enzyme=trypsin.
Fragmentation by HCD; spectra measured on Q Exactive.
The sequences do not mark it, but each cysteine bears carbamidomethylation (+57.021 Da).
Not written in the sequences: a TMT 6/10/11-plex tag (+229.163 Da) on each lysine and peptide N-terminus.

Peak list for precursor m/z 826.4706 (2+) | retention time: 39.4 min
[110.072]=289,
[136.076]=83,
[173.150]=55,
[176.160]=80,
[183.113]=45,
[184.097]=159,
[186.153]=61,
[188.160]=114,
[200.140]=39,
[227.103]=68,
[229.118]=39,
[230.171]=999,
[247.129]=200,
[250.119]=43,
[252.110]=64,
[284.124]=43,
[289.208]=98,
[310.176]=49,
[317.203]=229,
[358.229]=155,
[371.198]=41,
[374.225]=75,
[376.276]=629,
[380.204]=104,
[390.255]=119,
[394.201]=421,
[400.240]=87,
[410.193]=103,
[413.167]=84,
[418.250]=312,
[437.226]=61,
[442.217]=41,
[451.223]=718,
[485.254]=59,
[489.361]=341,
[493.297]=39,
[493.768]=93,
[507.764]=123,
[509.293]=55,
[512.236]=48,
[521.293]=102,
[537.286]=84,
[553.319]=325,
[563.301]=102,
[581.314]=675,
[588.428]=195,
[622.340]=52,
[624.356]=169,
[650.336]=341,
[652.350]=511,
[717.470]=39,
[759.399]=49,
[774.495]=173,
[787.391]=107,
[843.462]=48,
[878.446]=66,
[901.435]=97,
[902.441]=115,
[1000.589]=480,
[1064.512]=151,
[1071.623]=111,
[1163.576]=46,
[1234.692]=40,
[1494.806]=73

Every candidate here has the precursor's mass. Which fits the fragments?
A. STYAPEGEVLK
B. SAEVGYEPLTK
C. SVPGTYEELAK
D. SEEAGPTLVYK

Best fit: A
Series b and y, matched ions: 15 for A, 2 for B, 2 for C and 3 for D.

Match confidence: firm
Marked peaks: 376.276 is y1 +K, 489.361 is y2 +L, 588.428 is y3 +V, 717.470 is y4 +E, 774.495 is y5 +G, 1000.589 is y7 +PE, 1071.623 is y8 +A, 1234.692 is y9 +Y, 317.203 is b1 +S, 418.250 is b2 +T, 581.314 is b3 +Y, 652.350 is b4 +A, 878.446 is b6 +PE, 1064.512 is b8 +GE, 1163.576 is b9 +V, 400.240 is b2-H2O, 563.301 is b3-H2O, 289.208 is a1, 390.255 is a2, 553.319 is a3, 624.356 is a4, 227.103 is PE internal, 229.118 is EV internal, 284.124 is PEG internal, 413.167 is PEGE internal, 512.236 is PEGEV internal, 136.076 is immonium Y, 230.171 is intact tag